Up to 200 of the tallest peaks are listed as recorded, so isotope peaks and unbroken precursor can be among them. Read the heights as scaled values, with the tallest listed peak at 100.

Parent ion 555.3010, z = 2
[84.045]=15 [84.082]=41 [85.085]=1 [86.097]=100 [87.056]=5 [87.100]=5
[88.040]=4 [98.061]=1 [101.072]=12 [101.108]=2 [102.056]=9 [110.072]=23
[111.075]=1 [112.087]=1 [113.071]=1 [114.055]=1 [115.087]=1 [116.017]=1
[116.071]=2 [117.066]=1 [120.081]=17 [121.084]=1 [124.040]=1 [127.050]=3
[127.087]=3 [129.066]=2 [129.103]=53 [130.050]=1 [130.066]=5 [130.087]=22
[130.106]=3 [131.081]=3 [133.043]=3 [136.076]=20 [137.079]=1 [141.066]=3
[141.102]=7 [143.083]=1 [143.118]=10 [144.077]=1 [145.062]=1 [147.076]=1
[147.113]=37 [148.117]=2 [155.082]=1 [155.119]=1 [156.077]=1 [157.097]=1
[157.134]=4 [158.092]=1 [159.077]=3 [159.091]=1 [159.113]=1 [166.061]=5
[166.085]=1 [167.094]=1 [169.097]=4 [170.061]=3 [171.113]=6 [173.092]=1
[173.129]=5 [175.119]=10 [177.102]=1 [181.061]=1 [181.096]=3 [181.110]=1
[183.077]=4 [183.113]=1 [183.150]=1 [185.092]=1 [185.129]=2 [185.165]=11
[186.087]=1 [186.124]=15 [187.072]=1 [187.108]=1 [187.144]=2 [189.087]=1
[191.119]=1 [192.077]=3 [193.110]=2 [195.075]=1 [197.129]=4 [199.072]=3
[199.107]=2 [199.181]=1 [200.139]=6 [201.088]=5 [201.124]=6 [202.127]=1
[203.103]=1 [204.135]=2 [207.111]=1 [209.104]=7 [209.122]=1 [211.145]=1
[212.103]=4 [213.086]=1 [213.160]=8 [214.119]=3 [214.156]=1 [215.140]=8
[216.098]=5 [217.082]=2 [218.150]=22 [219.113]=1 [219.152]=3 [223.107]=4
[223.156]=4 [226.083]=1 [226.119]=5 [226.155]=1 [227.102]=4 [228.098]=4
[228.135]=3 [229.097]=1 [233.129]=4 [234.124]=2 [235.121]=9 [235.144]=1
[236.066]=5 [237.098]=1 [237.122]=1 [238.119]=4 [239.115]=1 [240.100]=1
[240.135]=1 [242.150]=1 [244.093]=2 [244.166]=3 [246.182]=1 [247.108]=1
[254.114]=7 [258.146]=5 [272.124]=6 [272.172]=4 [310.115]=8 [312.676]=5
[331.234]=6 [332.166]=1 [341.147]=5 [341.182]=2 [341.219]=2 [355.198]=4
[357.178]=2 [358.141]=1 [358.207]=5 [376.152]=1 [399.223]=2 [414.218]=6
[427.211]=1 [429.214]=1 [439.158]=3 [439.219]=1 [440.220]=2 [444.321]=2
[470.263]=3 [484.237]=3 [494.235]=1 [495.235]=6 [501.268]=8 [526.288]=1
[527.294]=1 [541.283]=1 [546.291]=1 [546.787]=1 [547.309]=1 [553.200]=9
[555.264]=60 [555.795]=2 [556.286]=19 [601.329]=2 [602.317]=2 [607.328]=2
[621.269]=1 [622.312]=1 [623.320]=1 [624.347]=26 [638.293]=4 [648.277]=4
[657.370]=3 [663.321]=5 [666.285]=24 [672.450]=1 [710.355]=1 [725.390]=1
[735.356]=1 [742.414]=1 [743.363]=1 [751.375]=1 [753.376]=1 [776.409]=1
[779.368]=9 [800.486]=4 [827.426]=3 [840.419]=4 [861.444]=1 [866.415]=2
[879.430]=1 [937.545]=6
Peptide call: [Carbamidomethyl]-DHENIIIAK, strong
Monoisotopic mass: 1108.5877 Da; Precursor error: -0.2 ppm; Intensity explained: 45%; Source protein: Protein disulfide-isomerase (P4hb, P09103); Protein's organism: Mus musculus; Precursor neutral mass: 1108.587 Da
Explained peaks: 84.045 immonium E-H2O; 84.082 immonium K-NH3; 85.085 immonium K-NH3 isotope; 86.097 immonium L/I; 87.056 immonium N; 87.100 immonium L/I isotope; 88.040 immonium D; 101.108 immonium K; 102.056 immonium E; 110.072 immonium H; 111.075 immonium H isotope; 129.103 y1-H2O; 130.087 y1-NH3; 145.062 a1; 147.113 y1; 148.117 y1 isotope; 200.139 y2-H2O; 201.124 y2-NH3; 202.127 y2-NH3 isotope; 218.150 y2; 219.152 y2 isotope; 310.115 b2; 331.234 y3; 341.219 internal NII; 357.178 internal ENI; 439.158 b3; 444.321 y4; 470.263 internal ENII; 494.235 internal HENI; 546.291 parent-H2O 2+; 546.787 parent-NH3 2+; 553.200 b4; 638.293 a5; 648.277 b5-H2O; 666.285 b5; 751.375 a6; 779.368 b6; 800.486 y7; 937.545 y8

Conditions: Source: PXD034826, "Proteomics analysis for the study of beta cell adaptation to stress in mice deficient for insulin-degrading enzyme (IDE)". The sample was sourced from Mus musculus. Sample conditions: strain: NOD; material: pancreatic islets. Proteolysis: trypsin. The measurements were made on timsTOF. Fragment m/z values are singly charged equivalents where a charge could be assigned, and as recorded otherwise.